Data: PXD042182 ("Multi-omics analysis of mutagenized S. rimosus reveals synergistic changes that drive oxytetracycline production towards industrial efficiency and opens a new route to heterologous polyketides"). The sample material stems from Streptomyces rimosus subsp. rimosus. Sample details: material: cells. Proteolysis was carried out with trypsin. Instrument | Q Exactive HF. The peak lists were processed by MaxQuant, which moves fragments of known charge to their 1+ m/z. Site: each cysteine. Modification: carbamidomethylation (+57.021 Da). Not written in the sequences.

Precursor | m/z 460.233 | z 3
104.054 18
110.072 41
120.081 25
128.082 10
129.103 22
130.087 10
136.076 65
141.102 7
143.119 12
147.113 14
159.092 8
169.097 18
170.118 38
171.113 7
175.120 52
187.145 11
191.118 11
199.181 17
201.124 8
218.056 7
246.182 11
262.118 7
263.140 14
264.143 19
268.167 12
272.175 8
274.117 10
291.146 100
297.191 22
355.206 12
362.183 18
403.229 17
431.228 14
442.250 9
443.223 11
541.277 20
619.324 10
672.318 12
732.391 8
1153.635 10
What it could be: {"YPAVYLMGEHAK": "90%"}
Formula: C64H95N15O17S | Calculated monoisotopic mass: 1377.6751 Da | Bond coverage: 5 of 11 | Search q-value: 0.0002 | Protein match: FeS cluster assembly protein SufB (sufB, A0ABY3Z8R3) | Position in protein: 307-318 | Species: Streptomyces rimosus | Residues the ladder does not order: Y1-V4, Y5-L6, G8-E9, H10-A11
Marked peaks: 147.11 y1 | 355.21 y3 | 541.28 y5 | 672.32 y6 | 431.23 b4 | 129.10 y1-H2O | 130.09 y1-NH3 | 201.12 y2-NH3 | 268.17 PAV internal | 104.05 immonium M | 110.07 immonium H | 136.08 immonium Y